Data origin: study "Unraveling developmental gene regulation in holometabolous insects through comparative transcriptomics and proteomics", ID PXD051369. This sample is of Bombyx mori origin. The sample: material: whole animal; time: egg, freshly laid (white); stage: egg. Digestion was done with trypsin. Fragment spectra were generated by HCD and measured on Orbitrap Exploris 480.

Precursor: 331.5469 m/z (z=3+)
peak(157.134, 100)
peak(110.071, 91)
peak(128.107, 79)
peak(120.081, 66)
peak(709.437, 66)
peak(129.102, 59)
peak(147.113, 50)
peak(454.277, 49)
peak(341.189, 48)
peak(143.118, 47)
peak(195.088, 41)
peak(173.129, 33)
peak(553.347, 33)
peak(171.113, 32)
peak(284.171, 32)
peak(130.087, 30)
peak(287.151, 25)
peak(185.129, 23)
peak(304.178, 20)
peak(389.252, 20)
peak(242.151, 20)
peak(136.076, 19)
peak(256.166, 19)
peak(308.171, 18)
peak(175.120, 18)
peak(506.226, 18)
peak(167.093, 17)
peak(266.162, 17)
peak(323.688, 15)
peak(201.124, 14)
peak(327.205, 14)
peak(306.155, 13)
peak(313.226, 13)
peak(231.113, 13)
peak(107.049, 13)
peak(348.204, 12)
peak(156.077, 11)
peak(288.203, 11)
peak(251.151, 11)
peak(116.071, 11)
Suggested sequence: VAIGVVIGHK [secure]
PTMs: none
Monoisotopic mass: 991.6179 Da
Precursor mass error: +1.0 ppm
Matched intensity: 45%
Cleavages seen: 6 of 9
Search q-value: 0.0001
Order not fixed by the main ion series: V1-A2, G4-V5, I7-G8
Peak annotations:
y_1+ 147.113
y_2+ 284.171
y_4+ 454.277
y_5+ 553.347
y_7+ 709.437
b_2+ 171.113
y_1-H2O+ 129.102
y_1-NH3+ 130.087
y_2-H2O+ 266.162
a_2+ 143.118
int(AIG) 242.151
int(GVV) 256.166
int(IGH) 308.171
immonium H 110.071